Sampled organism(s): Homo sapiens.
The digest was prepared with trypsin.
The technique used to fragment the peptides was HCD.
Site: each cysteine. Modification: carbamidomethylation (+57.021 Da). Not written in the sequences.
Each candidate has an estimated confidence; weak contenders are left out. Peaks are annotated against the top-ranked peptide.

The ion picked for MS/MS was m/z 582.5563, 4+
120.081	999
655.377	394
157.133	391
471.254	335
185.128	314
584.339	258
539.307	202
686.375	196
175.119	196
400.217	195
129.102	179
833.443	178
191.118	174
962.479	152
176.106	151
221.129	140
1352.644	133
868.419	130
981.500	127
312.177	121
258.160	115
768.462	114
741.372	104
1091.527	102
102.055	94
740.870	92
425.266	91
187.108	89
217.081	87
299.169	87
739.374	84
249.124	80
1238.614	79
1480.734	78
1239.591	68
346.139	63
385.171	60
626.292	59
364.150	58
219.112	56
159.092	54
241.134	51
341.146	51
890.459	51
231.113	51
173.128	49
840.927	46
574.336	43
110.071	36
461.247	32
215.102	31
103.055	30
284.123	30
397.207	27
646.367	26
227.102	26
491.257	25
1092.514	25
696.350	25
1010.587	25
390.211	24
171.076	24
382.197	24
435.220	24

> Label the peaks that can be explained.
y1 +R 175.119, y2 +H 312.177, y3 +L 425.266, y4 +N 539.307, y5 +F 686.375, y6 +F 833.443, y7 +E 962.479, y8 +E 1091.527, y10 +NF 1352.644, y11 +K 1480.734, y11^2+ 740.870, y13^2+ +SI 840.927, y14^2+ +V 890.459, b2 +LA 185.128, b13-NH3^2+ 739.374, a2 157.133, internal-VS 187.108, internal-AF-CO 191.118, internal-DV 215.102, internal-TD 217.081, internal-AF 219.112, internal-FT-CO 221.129, internal-FT-H2O 231.113, internal-FT 249.124, internal-FTD-H2O 346.139, internal-FTD 364.150, internal-KNF 390.211, imm E 102.055, imm H 110.071, imm F 120.081, y11^2+ M+1 741.372

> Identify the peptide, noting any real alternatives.
1) LAFTDVSIKNFEEFFNLHR (prob. 0.99)

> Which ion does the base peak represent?
m/z 120.081 is identified as imm F, representing the immonium ion of phenylalanine.

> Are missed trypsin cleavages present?
1, located after K9.

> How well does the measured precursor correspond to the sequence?
The calculated m/z comes out at 582.5509, for an error of +9.2 ppm.